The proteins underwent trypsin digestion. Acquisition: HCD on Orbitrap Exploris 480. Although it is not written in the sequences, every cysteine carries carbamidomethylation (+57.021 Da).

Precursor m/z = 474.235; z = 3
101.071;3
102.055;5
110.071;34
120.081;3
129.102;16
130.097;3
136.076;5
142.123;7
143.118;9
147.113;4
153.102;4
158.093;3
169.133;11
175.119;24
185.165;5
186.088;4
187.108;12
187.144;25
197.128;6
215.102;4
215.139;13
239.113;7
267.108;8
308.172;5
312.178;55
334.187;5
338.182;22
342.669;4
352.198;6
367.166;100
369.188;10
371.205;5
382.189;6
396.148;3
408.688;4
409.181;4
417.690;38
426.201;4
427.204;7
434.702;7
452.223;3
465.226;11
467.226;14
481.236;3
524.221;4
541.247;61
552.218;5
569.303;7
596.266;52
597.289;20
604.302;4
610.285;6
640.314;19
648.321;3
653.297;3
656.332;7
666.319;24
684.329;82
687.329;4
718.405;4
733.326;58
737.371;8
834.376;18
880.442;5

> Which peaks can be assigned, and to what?
684.329 → b6
541.247 → y4
312.178 → y2
110.071 → imm. H
175.119 → y1
666.319 → b6-H2O
640.314 → y5
187.108 → a2
169.133 → int. PV-CO
369.188 → y6^2+
737.371 → y6
427.204 → y3
656.332 → a6
382.189 → b7-H2O^2+
197.128 → int. PV
102.055 → imm. E
371.205 → b3
524.221 → y4-NH3
342.669 → b6^2+
426.201 → int. PVND
215.102 → b2
158.093 → y1-NH3

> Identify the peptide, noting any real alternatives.
DVRPESPVNDHR (0.99)

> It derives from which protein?
Transmembrane protein (RL4498, Q1MAQ4, Rhizobium johnstonii), residues 456 to 467 (not unique: other genes encoding it, 16).

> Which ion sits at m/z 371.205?
The signal at m/z 371.205 corresponds to b3, namely the first 3 residues (DVR), charge 1+.